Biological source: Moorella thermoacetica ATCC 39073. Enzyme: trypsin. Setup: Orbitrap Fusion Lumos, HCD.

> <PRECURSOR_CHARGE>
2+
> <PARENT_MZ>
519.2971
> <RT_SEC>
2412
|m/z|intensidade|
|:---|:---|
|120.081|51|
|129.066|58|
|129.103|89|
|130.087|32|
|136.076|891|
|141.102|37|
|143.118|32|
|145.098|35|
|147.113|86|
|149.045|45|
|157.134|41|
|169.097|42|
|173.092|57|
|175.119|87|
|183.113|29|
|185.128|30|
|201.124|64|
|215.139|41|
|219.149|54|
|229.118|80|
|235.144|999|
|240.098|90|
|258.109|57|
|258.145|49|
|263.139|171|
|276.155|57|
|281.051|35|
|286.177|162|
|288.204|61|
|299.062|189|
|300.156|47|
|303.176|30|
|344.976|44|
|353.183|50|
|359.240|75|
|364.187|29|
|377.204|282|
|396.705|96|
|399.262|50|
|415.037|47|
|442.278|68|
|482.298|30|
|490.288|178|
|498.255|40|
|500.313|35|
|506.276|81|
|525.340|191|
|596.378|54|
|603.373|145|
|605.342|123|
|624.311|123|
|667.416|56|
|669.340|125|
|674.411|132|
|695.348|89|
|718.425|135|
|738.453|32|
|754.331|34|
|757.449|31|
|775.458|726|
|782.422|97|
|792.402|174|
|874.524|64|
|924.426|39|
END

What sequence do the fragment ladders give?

The precursor has m/z 519.2971 and charge 2+, which gives a neutral mass of 1036.580 Da.

y series, reading in from the C-terminus, initial value water plus a proton (19.018):
y1 147.113: +128.095 = K
y2 276.155: +129.042 = E
y3 377.204: +101.049 = T
y4 490.288: +113.084 = L/I
y5 603.373: +113.085 = L/I
y6 674.411: +71.038 = A
y7 775.458: +101.047 = T
y8 874.524: +99.066 = V
Between the last y ion and the whole peptide (MH+): 163.06 = Y

With a proton (1.007) as the starting point, the b ladder from the N-terminus reads:
b2 263.139: +262.132 = tentatively V + Y, order unknown
b3 364.187: +101.048 = T

It matches YVTAIITEK, which is 1036.580 Da by calculation. Telling L from I takes more than these masses.

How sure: 99%
Peak annotations: 235.144 a2 | 136.076 imm. Y | 775.458 y7 | 377.204 y3 | 490.288 y4 | 263.139 b2 | 286.177 internal TAI | 603.373 y5 | 674.411 y6 | 129.103 y1-H2O | 147.113 y1 | 874.524 y8 | 201.124 internal VT | 276.155 y2 | 173.092 internal TA | 399.262 internal TAII | 258.145 y2-H2O | 157.134 internal AI-CO | 215.139 internal IT | 145.098 internal TA-CO | 130.087 y1-NH3 | 757.449 y7-H2O | 185.128 internal AI | 364.187 b3 | 183.113 internal VT-H2O
Probable co-eluting peptide: EQLYM(+15.99)AIR [z=2] - 175.119 y1 | 258.109 b2 | 288.204 y2 | 359.240 y3 | 506.276 y4 | 669.340 y5 | 782.422 y6